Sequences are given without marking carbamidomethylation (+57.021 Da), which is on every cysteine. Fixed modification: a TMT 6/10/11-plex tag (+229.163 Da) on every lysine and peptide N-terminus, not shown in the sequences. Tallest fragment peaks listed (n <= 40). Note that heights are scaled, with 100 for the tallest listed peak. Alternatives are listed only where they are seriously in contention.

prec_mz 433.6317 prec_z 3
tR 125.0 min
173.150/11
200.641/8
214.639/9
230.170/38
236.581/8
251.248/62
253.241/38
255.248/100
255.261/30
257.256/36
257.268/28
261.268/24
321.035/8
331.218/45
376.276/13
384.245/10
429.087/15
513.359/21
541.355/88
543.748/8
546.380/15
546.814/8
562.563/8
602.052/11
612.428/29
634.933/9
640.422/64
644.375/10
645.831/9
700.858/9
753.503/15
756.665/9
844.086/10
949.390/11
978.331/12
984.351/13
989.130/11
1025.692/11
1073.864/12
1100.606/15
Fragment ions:
  541.36 b3
  640.42 b4
  331.22 b1
  230.17 whole tag
  612.43 a4
  513.36 a3
  546.38 y3
  753.50 b5
  376.28 y1
Sequences that fit:
1. TPLVIIGK	probable, 95%
Formula: C56[13C]8H113N11[15N]2O14 | Mass error: -0.5 ppm | Bond coverage: 5 of 7 | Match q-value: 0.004 | Species: Cyprinodon variegatus | Neutral mass: 1297.873 Da

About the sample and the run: organism=Cyprinodon variegatus. The peptides result from digestion with trypsin. The instrument used was LTQ Orbitrap Elite.